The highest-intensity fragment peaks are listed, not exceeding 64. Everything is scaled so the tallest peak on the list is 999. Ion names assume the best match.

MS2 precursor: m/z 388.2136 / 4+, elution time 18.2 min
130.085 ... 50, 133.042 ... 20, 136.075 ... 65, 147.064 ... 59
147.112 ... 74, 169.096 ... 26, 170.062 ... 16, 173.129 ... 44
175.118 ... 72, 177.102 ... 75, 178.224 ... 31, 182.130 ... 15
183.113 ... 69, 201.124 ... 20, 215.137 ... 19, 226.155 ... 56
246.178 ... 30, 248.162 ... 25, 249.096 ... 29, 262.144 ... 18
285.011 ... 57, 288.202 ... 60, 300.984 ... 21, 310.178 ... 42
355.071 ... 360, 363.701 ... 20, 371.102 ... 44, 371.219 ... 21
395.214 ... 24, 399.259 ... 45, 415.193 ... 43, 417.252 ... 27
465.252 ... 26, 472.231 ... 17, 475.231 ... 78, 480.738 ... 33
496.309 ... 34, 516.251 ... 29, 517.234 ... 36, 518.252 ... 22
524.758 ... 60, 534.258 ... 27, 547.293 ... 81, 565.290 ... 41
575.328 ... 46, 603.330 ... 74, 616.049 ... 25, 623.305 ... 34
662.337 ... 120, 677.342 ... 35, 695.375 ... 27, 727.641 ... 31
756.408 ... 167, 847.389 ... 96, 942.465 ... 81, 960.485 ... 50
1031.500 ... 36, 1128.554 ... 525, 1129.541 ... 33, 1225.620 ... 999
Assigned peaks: 175.118 = y1+ +R, 475.231 = y4+ +GNE, 603.330 = y5+ +K, 847.389 = y7+ +ED, 960.485 = y8+ +I, 480.738 = y8++, 1031.500 = y9+ +A, 516.251 = y9++, 1128.554 = y10+ +P, 1225.620 = y11+ +P, 415.193 = y7-H2O++, 942.465 = y8-H2O+, 472.231 = y8-NH3++, 465.252 = b9-H2O++, 169.096 = PA internal, 226.155 = PK internal, 623.305 = PPAIED internal
Candidates, best first:
1) VPKPPAIEDKGNER (prob. 0.99)
Modifications: none
Elemental formula: C67H112N20O22
Monoisotopic mass: 1548.8260 Da
Explained intensity: 51%
Backbone bonds with an ion: 8 of 13
Order not fixed by the main ion series: V1-K3, E8-D9, G11-E13

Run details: Sample: Drosophila melanogaster. Experimental condition: strain: S2 cells; material: nuclear extract; extract: immunoprecipitation eluate. The sample was digested using trypsin. Measurements were performed with Orbitrap Fusion Lumos as the instrument.